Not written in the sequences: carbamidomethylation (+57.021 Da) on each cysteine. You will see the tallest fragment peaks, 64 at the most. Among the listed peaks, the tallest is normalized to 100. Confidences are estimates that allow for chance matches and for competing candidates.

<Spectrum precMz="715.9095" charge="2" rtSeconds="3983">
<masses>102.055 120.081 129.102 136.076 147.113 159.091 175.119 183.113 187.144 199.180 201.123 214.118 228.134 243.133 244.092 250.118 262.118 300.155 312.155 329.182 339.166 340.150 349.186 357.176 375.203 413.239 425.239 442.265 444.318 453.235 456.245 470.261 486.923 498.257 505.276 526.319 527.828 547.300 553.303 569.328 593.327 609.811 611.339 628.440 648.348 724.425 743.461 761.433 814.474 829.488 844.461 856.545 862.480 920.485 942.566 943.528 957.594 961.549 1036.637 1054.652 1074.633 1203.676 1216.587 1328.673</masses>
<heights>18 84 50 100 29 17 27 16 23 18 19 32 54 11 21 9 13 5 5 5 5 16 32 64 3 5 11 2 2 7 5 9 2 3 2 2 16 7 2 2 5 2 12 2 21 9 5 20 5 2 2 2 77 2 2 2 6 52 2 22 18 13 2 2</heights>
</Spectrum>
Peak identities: 175.119 = y(1)+ +R, 547.300 = y(4)+ +CLV, 648.348 = y(5)+ +T, 761.433 = y(6)+ +L, 862.480 = y(7)+ +T, 961.549 = y(8)+ +V, 1074.633 = y(9)+ +L, 1203.676 = y(10)+ +E, 228.134 = b(2)+ +LN, 357.176 = b(3)+ +E, 470.261 = b(4)+ +L, 569.328 = b(5)+ +V, 339.166 = b(3)-H2O+, 340.150 = b(3)-NH3+, 453.235 = b(4)-NH3+, 329.182 = a(3)+, 442.265 = a(4)+, 456.245 = int(NELV), 102.055 = E immonium
Candidate peptides:
1) LNELVTLTCLVR [99%]
Formula: C62H111N17O19S
Precursor error: +5.7 ppm
Matched intensity: 41%
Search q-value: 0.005
Peptide ends: one end was not made by the enzyme
Residues the ladder does not order: L1-N2, C9-V11

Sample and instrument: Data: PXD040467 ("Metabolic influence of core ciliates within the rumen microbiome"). The sample was sourced from Bos taurus. Sample details: material: rumen fluid; extract: SDS lysate, in-gel tryptic digest. Digested with trypsin. Instrument for these spectra: Q Exactive HF.